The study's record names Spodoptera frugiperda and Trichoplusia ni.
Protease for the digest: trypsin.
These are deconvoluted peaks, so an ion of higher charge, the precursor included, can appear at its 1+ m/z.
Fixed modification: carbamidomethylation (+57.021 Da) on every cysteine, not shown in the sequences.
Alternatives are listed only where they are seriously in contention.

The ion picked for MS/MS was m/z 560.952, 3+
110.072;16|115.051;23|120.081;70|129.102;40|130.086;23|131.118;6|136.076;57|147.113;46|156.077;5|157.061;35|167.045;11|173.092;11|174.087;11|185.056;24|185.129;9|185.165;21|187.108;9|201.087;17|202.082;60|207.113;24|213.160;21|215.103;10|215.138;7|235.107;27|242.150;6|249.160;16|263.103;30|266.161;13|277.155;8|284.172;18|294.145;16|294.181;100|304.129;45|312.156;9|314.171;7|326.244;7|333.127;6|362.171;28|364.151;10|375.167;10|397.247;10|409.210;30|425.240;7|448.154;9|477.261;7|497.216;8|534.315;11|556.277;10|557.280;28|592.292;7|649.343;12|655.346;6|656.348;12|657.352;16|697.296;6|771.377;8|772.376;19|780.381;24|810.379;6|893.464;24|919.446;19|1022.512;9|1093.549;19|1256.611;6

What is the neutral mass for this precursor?
1679.834 Da, from (m/z − 1.00728) × 3.

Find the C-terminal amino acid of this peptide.
Lysine, i.e. K.

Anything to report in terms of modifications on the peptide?
Yes, cyclisation to pyroglutamate on the N-terminus.

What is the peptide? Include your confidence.
1. [Gln->pyro-Glu]-QTVLYAELMDHIHK, probability 99%

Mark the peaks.
110.07  imm(H)
129.10  y1-H2O
130.09  y1-NH3
136.08  imm(Y)
147.11  y1
266.16  y2-H2O
284.17  y2
294.15  b3-H2O
312.16  b3
314.17  int. AEL
364.15  int. YAE
397.25  a4
425.24  b4
497.22  int. LMDH
534.32  y4
649.34  y5
780.38  y6
893.46  y7
1022.51  y8
1093.55  y9
1256.61  y10